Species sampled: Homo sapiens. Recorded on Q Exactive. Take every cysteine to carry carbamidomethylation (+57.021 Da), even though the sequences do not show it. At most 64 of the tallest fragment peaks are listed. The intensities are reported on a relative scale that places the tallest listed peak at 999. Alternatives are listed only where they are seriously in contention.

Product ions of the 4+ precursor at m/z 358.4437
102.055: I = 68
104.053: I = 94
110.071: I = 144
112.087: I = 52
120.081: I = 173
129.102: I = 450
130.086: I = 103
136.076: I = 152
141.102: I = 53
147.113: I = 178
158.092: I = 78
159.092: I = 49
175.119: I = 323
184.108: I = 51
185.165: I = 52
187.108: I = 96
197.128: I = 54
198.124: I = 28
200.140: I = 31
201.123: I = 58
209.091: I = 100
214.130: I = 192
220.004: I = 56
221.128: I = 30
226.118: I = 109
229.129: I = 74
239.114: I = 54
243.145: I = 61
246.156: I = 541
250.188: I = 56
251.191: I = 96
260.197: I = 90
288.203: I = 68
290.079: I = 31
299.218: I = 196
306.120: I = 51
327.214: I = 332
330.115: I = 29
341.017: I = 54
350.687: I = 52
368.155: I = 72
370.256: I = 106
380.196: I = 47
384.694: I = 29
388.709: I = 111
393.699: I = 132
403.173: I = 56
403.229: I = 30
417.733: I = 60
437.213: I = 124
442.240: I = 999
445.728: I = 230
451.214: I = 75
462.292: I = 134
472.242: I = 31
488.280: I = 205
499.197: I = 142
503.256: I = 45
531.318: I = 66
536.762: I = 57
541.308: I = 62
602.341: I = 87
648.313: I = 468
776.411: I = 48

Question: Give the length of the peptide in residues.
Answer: Length: 12 residues.

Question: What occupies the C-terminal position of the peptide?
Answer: R, arginine.

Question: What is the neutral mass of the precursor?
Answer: That works out to 1429.746 Da: (m/z − 1.00728) × 4.

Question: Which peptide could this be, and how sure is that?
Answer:
  RGLDVNKCEIAR (very strong, 99%)

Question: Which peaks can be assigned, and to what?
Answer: 175.119 y(1), 246.156 y(2), 488.280 y(4), 648.313 y(5), 776.411 y(6), 388.709 y(6)^2+, 445.728 y(7)^2+, 214.130 b(2), 327.214 b(3), 442.240 b(4), 541.308 b(5), 472.242 b(8)^2+, 536.762 b(9)^2+, 158.092 y(1)-17, 229.129 y(2)-17, 380.196 y(6)-17^2+, 437.213 y(7)-17^2+, 299.218 a(3), 243.145 internal NK, 290.079 internal CE, 403.173 internal NKC, 102.055 Imm-E, 112.087 Imm-R-17